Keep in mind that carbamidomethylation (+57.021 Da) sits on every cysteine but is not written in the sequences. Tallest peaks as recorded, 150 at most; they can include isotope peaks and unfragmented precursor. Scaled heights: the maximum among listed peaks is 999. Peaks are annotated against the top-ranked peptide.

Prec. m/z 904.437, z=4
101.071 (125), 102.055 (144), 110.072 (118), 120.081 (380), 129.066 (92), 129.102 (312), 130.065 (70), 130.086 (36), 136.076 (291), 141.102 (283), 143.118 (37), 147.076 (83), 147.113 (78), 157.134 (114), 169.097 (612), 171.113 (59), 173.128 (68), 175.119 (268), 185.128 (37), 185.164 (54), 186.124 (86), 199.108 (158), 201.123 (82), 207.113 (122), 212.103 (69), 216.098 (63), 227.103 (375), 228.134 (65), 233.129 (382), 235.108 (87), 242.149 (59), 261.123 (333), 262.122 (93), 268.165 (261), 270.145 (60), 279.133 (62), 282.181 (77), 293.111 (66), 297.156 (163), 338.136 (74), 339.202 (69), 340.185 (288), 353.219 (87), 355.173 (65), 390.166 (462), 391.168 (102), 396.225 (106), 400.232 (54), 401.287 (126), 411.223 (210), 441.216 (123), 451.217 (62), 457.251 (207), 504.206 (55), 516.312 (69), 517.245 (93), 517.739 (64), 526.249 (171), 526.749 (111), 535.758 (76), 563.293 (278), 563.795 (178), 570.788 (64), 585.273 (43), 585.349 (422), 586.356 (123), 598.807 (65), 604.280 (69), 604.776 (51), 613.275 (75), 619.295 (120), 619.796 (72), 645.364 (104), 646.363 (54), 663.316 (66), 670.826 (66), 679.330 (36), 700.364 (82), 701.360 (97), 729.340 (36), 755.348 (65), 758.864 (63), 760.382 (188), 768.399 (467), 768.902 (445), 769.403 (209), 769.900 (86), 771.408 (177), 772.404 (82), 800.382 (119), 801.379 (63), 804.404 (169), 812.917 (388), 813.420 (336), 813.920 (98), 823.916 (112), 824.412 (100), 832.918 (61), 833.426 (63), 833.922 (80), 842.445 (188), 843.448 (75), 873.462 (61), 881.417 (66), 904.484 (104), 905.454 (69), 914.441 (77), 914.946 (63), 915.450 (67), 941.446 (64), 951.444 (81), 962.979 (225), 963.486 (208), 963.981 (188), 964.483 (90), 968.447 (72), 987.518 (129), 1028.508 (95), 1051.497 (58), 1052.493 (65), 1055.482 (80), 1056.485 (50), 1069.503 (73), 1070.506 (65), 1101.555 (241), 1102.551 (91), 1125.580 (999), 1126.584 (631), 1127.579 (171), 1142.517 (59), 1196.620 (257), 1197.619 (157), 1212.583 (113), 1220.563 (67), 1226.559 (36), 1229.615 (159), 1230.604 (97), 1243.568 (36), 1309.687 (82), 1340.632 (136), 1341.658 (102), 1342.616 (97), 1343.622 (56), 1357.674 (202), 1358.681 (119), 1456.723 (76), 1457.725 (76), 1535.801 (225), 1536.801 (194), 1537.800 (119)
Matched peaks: y(1) = 175.119 | y(3) = 400.232 | y(4) = 457.251 | y(5) = 585.349 | y(6) = 700.364 | y(7) = 771.408 | y(8) = 842.445 | y(9) = 1028.508 | y(10) = 1125.580 | y(10)++ = 563.293 | y(11) = 1196.620 | y(11)++ = 598.807 | y(12) = 1309.687 | y(14) = 1535.801 | y(14)++ = 768.399 | y(15)++ = 832.918 | y(16)++ = 914.441 | y(17)++ = 962.979 | b(10) = 1055.482 | b(11) = 1142.517 | b(12) = 1243.568 | b(13) = 1342.616 | y(15)-H2O++ = 823.916 | b(12)-NH3 = 1226.559 | b(12)-H2O++ = 613.275 | b(13)-NH3++ = 663.316 | a(2) = 147.076 | int LAP = 282.181 | int PAQ = 297.156 | int PEL = 340.185 | int APW = 355.173 | int PYE = 390.166 | int PELA = 411.223 | int NPYE = 504.206 | int PYEPEL = 729.340 | Q immonium = 101.071 | E immonium = 102.055 | F immonium = 120.081 | Y immonium = 136.076 | int PYE isotope = 391.168 | y(10)++ isotope = 563.795 | y(5) isotope = 586.356 | y(14)++ isotope = 768.902 | y(14)++ 2nd isotope = 769.403 | y(14)++ 3rd isotope = 769.900 | y(15)-H2O++ isotope = 824.412 | y(15)++ isotope = 833.426 | y(15)++ 2nd isotope = 833.922 | y(8) isotope = 843.448 | y(16)++ isotope = 914.946 | y(16)++ 2nd isotope = 915.450 | y(17)++ isotope = 963.486 | y(17)++ 2nd isotope = 963.981 | y(17)++ 3rd isotope = 964.483 | b(10) isotope = 1056.485 | y(10) isotope = 1126.584 | y(10) 2nd isotope = 1127.579 | y(11) isotope = 1197.619 | b(13) isotope = 1343.622 | y(14) isotope = 1536.801 | y(14) 2nd isotope = 1537.800
Matches:
* SSPAQGNRQESTVSFNPYEPELAPWAADKGPQR | 99%
Intensity explained: 51%
Organism: Homo sapiens
Precursor neutral mass: 3613.719 Da

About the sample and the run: The sample analysed here came from Homo sapiens. Sample conditions: material: peripheral blood mononuclear cells; treatment: inflammatory stimulation; extract: cytoplasmic protein fraction; method: Q Exactive, shotgun LC-MS/MS. Digestion of the proteins employed trypsin. Peptide fragmentation: HCD.